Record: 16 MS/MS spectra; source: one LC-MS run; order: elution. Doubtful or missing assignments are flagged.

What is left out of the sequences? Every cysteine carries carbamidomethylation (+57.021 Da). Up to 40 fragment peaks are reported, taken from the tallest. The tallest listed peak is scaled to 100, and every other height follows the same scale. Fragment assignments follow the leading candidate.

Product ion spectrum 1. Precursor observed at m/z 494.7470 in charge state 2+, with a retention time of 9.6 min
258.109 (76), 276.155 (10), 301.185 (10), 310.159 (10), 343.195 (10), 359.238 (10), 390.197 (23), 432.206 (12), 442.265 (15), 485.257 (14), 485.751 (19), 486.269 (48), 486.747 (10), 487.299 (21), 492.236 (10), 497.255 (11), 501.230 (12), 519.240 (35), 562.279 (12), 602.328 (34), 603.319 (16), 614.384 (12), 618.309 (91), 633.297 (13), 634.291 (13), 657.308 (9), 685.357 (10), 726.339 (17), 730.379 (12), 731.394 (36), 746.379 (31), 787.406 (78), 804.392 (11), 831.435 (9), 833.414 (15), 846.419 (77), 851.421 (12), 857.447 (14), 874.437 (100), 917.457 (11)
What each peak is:
ion	m/z
y2	276.155
y3	390.197
y4	519.240
y5	618.309
y6	731.394
y7	846.419
y8	917.457
b3	258.109
y4-H2O	501.230
Best hit: AADIVENEK
Confidence: 90%
Elemental formula: C41H69N11O17; Precursor error: -7.9 ppm; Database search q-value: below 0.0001; Protein's organism: Myxococcus xanthus; Stretches of unproven order: E8-K9
Another precursor seems to contribute: ISGQDQALR/2 at m/z 494.26, with y3 359.238, y4 487.299, y5 602.328, y6 730.379, y7 787.406, y8 874.437

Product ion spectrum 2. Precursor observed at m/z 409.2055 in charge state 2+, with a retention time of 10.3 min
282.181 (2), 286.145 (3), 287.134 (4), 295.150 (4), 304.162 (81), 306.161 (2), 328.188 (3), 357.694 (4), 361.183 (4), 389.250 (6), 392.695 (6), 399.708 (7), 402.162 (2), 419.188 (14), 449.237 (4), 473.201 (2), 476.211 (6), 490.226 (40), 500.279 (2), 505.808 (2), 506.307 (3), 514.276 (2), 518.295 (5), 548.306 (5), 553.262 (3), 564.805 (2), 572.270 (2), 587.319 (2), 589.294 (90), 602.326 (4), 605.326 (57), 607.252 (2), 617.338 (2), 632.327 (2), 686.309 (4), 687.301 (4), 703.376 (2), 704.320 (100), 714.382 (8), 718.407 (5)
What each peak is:
ion	m/z
y2	304.162
y3	419.188
y4	490.226
y5	589.294
y5²⁺	295.150
y6	704.320
b3	328.188
y2-NH3	287.134
y3-NH3	402.162
y4-NH3	473.201
y5-NH3	572.270
y5-H2O²⁺	286.145
y6-H2O	686.309
y6-NH3	687.301
Best hit: IDVADER
Confidence: 99%
Elemental formula: C33H56N10O14; Precursor error: -1.6 ppm; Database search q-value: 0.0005; Protein's organism: Myxococcus xanthus; Stretches of unproven order: E6-R7

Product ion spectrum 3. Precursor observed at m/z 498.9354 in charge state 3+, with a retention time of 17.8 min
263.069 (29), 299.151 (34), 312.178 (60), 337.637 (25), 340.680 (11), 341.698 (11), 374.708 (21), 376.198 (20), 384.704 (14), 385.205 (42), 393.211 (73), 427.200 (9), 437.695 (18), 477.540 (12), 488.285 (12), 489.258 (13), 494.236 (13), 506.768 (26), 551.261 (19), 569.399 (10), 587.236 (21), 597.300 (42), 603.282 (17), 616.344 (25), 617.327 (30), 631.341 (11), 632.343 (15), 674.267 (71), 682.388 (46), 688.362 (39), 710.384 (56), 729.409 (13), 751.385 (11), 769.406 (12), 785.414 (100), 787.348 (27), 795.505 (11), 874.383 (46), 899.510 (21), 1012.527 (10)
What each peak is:
ion	m/z
y4	488.285
y5	617.327
y6	688.362
y7	785.414
y7²⁺	393.211
b5	597.300
b5²⁺	299.151
b6	710.384
a6	682.388
Best hit: VRDEPIPAEELAR
Confidence: 90%
Elemental formula: C64H107N19O22; Precursor error: +0.4 ppm; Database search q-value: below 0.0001; Stretches of unproven order: V1-P5, E10-R13
Another precursor seems to contribute: DM[Oxidation]MNLSLSCDHR/3 at m/z 498.88, with b2 263.069, y2 312.178, y4 587.236, y5 674.267, y6 787.348, y7 874.383

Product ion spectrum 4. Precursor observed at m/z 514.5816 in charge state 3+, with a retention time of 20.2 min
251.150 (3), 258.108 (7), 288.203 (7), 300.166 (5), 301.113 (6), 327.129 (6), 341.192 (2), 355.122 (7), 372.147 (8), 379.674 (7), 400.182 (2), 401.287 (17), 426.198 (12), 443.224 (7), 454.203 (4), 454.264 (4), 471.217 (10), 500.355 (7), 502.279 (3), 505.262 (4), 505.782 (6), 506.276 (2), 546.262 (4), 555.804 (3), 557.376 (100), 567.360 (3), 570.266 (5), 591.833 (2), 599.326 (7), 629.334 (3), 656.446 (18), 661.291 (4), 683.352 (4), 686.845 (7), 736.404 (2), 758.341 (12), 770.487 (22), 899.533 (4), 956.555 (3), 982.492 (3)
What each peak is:
ion	m/z
y5	546.262
y6	661.291
y7	758.341
y7²⁺	379.674
b2	251.150
b5	570.266
b6	683.352
Best hit: HLFDGITPDNAGER
Confidence: 90%
Elemental formula: C66H100N20O23; Precursor error: -2.6 ppm; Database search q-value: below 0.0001; Stretches of unproven order: H1-L2, F3-G5, N10-R14
Another precursor seems to contribute: AGENVGVLLR/2 at m/z 514.30, with b3 258.108, y2 288.203, y3 401.287, b5 471.217, y4 500.355, y5 557.376, y6 656.446, y7 770.487, y8 899.533, y9 956.555

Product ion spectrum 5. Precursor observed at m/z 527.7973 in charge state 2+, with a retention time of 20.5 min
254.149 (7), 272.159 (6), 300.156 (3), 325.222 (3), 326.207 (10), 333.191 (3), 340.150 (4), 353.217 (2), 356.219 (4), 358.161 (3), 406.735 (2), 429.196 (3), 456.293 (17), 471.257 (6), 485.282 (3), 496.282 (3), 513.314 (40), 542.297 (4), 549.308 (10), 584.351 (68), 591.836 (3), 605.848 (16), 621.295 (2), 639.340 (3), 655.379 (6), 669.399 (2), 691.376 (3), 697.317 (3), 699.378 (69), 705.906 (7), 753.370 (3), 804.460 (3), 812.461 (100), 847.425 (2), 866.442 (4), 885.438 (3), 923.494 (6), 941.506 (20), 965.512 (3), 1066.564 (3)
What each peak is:
ion	m/z
y4	456.293
y5	513.314
y6	584.351
y7	699.378
y8	812.461
y8²⁺	406.735
y9	941.506
y9²⁺	471.257
b3	356.219
y5-NH3	496.282
y9-H2O	923.494
int(LDA)	300.156
int(ELD-H2O)	340.150
int(ELD)	358.161
int(ELDA)	429.196
Best hit: LELDAGPALR
Confidence: 99%
Elemental formula: C46H79N13O15; Precursor error: -1.7 ppm; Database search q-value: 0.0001; Stretches of unproven order: P7-R10

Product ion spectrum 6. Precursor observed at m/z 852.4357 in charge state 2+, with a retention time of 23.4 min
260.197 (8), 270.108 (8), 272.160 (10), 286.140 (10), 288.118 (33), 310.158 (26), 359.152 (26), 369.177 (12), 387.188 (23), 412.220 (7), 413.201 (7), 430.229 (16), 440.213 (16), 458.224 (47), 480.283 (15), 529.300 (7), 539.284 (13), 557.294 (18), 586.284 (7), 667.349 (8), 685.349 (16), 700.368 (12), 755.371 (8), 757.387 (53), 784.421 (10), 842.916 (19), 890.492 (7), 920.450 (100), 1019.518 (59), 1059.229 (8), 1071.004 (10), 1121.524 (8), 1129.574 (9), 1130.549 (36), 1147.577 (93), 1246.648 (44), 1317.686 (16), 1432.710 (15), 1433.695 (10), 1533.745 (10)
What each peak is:
ion	m/z
y2	260.197
y4	480.283
y6	700.368
y7	757.387
y8	920.450
y9	1019.518
y10	1147.577
y11	1246.648
y12	1317.686
y13	1432.710
y14	1533.745
b3	272.160
b4	387.188
b5	458.224
b6	557.294
b7	685.349
b8	784.421
y10-NH3	1130.549
b4-H2O	369.177
b5-H2O	440.213
b6-H2O	539.284
b7-H2O	667.349
a5	430.229
a6	529.300
int(ATD-H2O)	270.108
int(DAV)	286.140
int(ATD)	288.118
Best hit: VATDAVQVYGGYGYIK
Confidence: 99%
Elemental formula: C79H118N18O24; Precursor error: +0.1 ppm; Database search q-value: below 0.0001; Stretches of unproven order: V1-A2, G11-Y12, G13-Y14, I15-K16

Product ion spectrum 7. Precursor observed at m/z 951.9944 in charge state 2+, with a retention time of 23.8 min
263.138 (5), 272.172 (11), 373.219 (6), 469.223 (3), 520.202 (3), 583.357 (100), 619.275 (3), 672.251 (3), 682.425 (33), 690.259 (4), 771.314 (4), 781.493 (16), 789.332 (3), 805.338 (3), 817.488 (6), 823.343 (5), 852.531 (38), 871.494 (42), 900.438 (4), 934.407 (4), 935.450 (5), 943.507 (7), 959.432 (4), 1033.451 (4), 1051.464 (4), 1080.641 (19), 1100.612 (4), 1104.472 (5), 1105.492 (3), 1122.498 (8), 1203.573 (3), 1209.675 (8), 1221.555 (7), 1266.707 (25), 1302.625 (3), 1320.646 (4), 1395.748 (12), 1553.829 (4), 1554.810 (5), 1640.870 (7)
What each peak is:
ion	m/z
y2	272.172
y3	373.219
y5	583.357
y6	682.425
y7	781.493
y8	852.531
y10	1080.641
y11	1209.675
y12	1266.707
y13	1395.748
y15	1553.829
b2	263.138
b8	823.343
b10	1051.464
b11	1122.498
b12	1221.555
b13	1320.646
b6-H2O	619.275
b8-H2O	805.338
b10-H2O	1033.451
b13-H2O	1302.625
Best hit: VYSGTEGEEVAVVPLTPR
Confidence: 99%
Elemental formula: C84H135N21O29; Precursor error: +0.4 ppm; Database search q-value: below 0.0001; Stretches of unproven order: V1-Y2, G4-T5, E9-V10, P14-L15, P17-R18

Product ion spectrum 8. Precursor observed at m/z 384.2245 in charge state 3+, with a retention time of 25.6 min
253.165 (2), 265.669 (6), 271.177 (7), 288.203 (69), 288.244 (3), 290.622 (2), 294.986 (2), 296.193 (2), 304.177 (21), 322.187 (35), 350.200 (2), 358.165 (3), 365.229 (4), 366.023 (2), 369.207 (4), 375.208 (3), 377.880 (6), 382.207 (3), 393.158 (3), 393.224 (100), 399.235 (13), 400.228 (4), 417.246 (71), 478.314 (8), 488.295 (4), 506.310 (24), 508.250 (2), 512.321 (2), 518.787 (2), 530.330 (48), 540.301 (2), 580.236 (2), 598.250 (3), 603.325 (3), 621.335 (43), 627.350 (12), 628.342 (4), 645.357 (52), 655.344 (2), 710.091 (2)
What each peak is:
ion	m/z
y2	288.203
y3	417.246
y4	530.330
y4²⁺	265.669
y5	645.357
b3	322.187
b4	393.224
b5	506.310
b6	621.335
y2-NH3	271.177
y3-H2O	399.235
y4-H2O	512.321
y5-H2O	627.350
b3-H2O	304.177
b5-H2O	488.295
b6-H2O	603.325
a4	365.229
a5	478.314
Best hit: HALALDLELR
Confidence: 99%
Elemental formula: C51H87N15O15; Precursor error: +0.9 ppm; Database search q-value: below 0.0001; Protein's organism: Myxococcus xanthus; Stretches of unproven order: H1-L3, L9-R10

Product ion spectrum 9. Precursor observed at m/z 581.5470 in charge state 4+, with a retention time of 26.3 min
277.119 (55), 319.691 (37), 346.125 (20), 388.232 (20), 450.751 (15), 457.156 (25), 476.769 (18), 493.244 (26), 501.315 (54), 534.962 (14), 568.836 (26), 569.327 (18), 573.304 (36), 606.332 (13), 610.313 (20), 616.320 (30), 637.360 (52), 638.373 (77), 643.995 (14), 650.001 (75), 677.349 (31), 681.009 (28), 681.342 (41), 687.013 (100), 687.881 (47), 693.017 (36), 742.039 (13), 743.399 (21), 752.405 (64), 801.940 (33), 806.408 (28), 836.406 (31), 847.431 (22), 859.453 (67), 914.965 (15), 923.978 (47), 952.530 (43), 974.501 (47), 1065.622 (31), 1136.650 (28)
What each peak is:
ion	m/z
y3	388.232
y4	501.315
y5	638.373
y5²⁺	319.691
y8	952.530
y8²⁺	476.769
y9	1065.622
y10	1136.650
y10²⁺	568.836
y11²⁺	637.360
y12²⁺	687.881
y13²⁺	752.405
y14²⁺	801.940
y14³⁺	534.962
y15²⁺	859.453
y15³⁺	573.304
y16²⁺	923.978
y16³⁺	616.320
y17²⁺	974.501
y17³⁺	650.001
y18³⁺	693.017
y19³⁺	742.039
y13-H2O²⁺	743.399
y16-H2O²⁺	914.965
int(FE)	277.119
int(TED)	346.125
Best hit: VFETEDVETHALSNIHLNVR
Confidence: 99%
Elemental formula: C101H159N29O34; Precursor error: -0.7 ppm; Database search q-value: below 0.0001; Stretches of unproven order: S13-I15, N18-R20

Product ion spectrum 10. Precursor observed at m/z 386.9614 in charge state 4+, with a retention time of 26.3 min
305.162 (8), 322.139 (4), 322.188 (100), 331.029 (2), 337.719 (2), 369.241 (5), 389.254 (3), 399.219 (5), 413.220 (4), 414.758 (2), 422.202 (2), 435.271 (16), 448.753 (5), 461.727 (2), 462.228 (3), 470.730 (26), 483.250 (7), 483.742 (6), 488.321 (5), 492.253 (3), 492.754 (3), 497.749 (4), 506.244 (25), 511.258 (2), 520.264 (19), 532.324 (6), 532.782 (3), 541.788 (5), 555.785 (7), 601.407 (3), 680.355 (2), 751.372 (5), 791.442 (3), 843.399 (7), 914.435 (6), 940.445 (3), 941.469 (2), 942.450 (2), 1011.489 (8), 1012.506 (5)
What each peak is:
ion	m/z
y2	322.188
y3	435.271
y7	791.442
b9²⁺	520.264
b10²⁺	555.785
y2-NH3	305.162
b9-H2O²⁺	511.258
Best hit: VPYKHEGLDALFR
Confidence: 90%
Elemental formula: C72H109N19O19; Precursor error: +1.2 ppm; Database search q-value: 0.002; Stretches of unproven order: V1-E6, G7-D9, F12-R13

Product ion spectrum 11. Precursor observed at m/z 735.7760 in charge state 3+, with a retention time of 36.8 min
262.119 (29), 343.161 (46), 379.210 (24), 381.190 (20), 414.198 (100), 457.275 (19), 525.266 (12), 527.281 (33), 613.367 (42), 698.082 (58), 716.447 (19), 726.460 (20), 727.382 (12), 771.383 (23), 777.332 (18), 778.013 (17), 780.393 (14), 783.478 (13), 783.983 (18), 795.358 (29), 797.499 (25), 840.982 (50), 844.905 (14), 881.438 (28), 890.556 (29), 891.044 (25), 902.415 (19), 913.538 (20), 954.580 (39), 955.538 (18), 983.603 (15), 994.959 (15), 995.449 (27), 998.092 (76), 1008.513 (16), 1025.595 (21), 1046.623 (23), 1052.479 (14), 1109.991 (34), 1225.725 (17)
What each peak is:
ion	m/z
y6	716.447
y9	983.603
y14²⁺	783.478
y16²⁺	890.556
y18²⁺	954.580
y19²⁺	998.092
y20²⁺	1046.623
y20³⁺	698.082
b6	527.281
y14²⁺ isotope	783.983
Best hit: LPSGATIVVRVEPAVPLFAIR
Confidence: 90%
Elemental formula: C103H173N27O26; Precursor error: +0.8 ppm; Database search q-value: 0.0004; Stretches of unproven order: G4-A5, V8-E12, P13-V15, P16-R21
Another precursor seems to contribute: DVQAIPTGSISLDIALGVGGVPK/3 at m/z 736.41, with b3 343.161, b4 414.198, y5 457.275, y7 613.367, y11 1025.595, y13 1225.725

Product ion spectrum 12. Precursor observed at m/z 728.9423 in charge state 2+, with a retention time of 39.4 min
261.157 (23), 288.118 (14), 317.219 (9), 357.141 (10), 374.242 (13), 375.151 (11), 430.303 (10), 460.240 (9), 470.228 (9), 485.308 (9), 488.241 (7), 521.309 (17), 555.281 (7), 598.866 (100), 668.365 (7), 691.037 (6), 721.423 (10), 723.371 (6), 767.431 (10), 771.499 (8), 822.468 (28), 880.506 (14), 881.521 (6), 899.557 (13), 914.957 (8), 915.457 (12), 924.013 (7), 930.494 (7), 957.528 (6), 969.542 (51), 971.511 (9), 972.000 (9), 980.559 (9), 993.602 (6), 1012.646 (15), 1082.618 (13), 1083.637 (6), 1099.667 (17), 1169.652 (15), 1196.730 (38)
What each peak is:
ion	m/z
y3	317.219
y4	430.303
y7	771.499
y8	899.557
y9	1012.646
y10	1099.667
y11	1196.730
y11²⁺	598.866
b2	261.157
int(PSLQE)	555.281
int(PSLQEL)	668.365
Best hit: FIPSLQELVLLGK
Confidence: 99%
Elemental formula: C70H117N15O18; Precursor error: -0.0 ppm; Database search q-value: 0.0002; Stretches of unproven order: F1-I2, E7-V9, L11-K13

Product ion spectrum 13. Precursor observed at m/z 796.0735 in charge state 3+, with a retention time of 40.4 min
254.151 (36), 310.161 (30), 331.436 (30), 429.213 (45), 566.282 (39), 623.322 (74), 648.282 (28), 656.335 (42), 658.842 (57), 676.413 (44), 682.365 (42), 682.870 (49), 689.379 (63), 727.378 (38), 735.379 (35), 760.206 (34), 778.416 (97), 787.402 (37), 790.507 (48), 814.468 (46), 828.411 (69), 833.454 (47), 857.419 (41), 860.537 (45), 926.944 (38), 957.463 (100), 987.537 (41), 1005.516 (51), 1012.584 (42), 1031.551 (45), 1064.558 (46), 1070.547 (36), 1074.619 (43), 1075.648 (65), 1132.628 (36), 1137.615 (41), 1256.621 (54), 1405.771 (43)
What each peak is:
ion	m/z
y6	656.335
y7	727.378
y8	828.411
y9	957.463
y10	1070.547
y12	1256.621
b10	1031.551
b12²⁺	623.322
b13²⁺	658.842
b17-NH3²⁺	857.419
Best hit: ANTSSKVETLVDALETAVSEGHK
Confidence: 90%
Elemental formula: C100H168N28O39; Precursor error: -1.5 ppm; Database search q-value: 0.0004; Stretches of unproven order: A1-L10, V18-K23

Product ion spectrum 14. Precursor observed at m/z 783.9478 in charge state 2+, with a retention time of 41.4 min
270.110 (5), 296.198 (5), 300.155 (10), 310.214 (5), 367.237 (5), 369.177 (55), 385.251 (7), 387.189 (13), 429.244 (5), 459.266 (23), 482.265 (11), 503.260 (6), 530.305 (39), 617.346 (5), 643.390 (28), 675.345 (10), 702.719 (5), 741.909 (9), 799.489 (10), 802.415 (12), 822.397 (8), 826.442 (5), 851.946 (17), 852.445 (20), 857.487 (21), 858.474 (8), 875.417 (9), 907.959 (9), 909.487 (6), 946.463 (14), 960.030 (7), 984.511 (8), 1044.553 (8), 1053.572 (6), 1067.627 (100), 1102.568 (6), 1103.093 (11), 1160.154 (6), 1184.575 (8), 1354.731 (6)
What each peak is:
ion	m/z
y3	385.251
y7	857.487
y7²⁺	429.244
b3	300.155
b4	387.189
b10	1067.627
b4-H2O	369.177
b5-H2O	482.265
Best hit: DAISIPIPFIDIPR
Confidence: 90%
Elemental formula: C74H119N17O20; Precursor error: -0.4 ppm; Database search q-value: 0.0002; Protein's organism: Myxococcus xanthus; Stretches of unproven order: D1-I3, I5-I7, P8-I10, I12-R14

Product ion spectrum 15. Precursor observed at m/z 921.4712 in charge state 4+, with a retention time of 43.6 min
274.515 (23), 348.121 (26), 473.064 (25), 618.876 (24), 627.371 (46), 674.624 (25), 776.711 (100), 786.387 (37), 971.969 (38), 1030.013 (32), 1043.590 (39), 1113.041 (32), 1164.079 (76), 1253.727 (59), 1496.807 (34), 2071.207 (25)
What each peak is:
ion	m/z
y10	1043.590
y12	1253.727
y12²⁺	627.371
y14	1496.807
b7	786.387
Best hit: QQMIEGVAEVDDQLGELFLADQPISNEALIAAVR
Confidence: 60%

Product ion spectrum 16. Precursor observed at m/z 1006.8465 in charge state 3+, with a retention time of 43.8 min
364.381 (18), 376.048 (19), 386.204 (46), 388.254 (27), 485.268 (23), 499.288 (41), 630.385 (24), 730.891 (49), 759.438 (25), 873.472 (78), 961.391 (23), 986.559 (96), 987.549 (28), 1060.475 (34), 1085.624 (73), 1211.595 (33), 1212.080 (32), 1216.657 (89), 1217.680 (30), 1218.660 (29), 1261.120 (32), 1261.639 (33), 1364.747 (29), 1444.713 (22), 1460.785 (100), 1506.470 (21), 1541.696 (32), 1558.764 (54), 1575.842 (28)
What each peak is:
ion	m/z
y4	388.254
y6	630.385
y7	759.438
y8	873.472
y9	986.559
y10	1085.624
y11	1216.657
y13	1460.785
y13²⁺	730.891
b4	386.204
b5	499.288
b14	1444.713
b15	1558.764
y9-NH3²⁺	485.268
Best hit: ISNALVSDKGEGCINPFMVLNELEAGLK
Confidence: 90%
Elemental formula: C131H216N34O43S2; Precursor error: -0.8 ppm; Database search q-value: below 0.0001; Stretches of unproven order: I1-A4, V6-I14, P16-F17, L23-E24, A25-K28

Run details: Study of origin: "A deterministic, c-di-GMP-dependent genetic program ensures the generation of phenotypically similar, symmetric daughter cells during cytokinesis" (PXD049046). Sample: Myxococcus xanthus. Sample conditions: material: cells; treatment: biotin 100 µM and cephalexin 35 µg/ml; time: 4 h; medium: 1% CTT liquid medium; extract: streptavidin enrichment of biotinylated proteins, on-bead tryptic digest. Digest: trypsin. The instrument was Orbitrap Exploris 480, and the fragmentation method was HCD.